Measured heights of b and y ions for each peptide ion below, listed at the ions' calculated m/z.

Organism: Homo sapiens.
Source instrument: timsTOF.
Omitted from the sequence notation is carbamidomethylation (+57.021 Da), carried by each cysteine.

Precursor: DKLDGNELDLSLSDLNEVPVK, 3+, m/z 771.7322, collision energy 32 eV
244.129: 20% [b2],
343.234: 71% [y3],
386.677: 41% [b7++],
399.740: 82% [y7++],
442.302: 85% [y4],
472.240: 24% [b4],
500.733: 59% [b9++],
500.769: 41% [y9++],
529.262: 53% [b5],
557.275: 38% [b10++],
557.311: 47% [y10++],
571.345: 45% [y5],
600.791: 33% [b11++],
600.827: 38% [y11++],
643.305: 42% [b6],
657.333: 64% [b12++],
657.369: 38% [y12++],
685.388: 49% [y6],
700.849: 23% [b13++],
758.362: 28% [b14++],
772.347: 41% [b7],
798.472: 40% [y7],
814.904: 33% [b15++],
871.926: 25% [b16++],
885.431: 30% [b8],
913.499: 92% [y8],
936.447: 59% [b17++],
985.981: 12% [b18++],
1000.458: 55% [b9],
1000.531: 100% [y9],
1035.534: 9% [y19++],
1113.542: 65% [b10],
1113.615: 5% [y10],
1200.574: 59% [b11],
1200.647: 35% [y11],
1313.658: 30% [b12],
1313.731: 29% [y12]

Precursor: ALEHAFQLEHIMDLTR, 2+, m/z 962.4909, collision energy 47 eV
389.251: 29% [y3],
451.230: 72% [b4],
504.278: 54% [y4],
522.267: 100% [b5],
635.318: 50% [y5],
669.336: 61% [b6],
748.402: 26% [y6],
797.394: 70% [b7],
885.461: 28% [y7],
910.478: 52% [b8],
1014.504: 43% [y8],
1039.521: 52% [b9],
1127.588: 8% [y9],
1176.580: 56% [b10],
1255.646: 37% [y10],
1402.715: 37% [y11],
1420.704: 45% [b12],
1473.752: 15% [y12]

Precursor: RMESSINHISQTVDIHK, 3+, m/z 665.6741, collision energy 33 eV
284.172: 36% [y2],
397.256: 31% [y3],
478.224: 100% [b8++],
512.283: 37% [y4],
534.766: 59% [b9++],
589.320: 34% [y10++],
611.351: 12% [y5],
642.312: 42% [b11++],
646.341: 66% [y11++],
704.340: 38% [b6],
712.399: 5% [y6],
799.883: 50% [b14++],
818.383: 41% [b7],
840.457: 43% [y7],
856.425: 40% [b15++],
927.489: 83% [y8],
955.441: 46% [b8],
1040.573: 44% [y9],
1068.526: 19% [b9]

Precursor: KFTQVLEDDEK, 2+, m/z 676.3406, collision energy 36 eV
276.155: 36% [y2],
276.171: 32% [b2],
377.218: 33% [b3],
391.182: 59% [y3],
505.277: 25% [b4],
506.209: 44% [y4],
604.345: 32% [b5],
635.252: 40% [y5],
717.429: 48% [b6],
748.336: 100% [y6],
846.472: 62% [b7],
847.404: 83% [y7],
961.499: 21% [b8],
975.463: 37% [y8],
1076.511: 36% [y9],
1076.526: 47% [b9],
1205.568: 31% [b10],
1223.579: 70% [y10]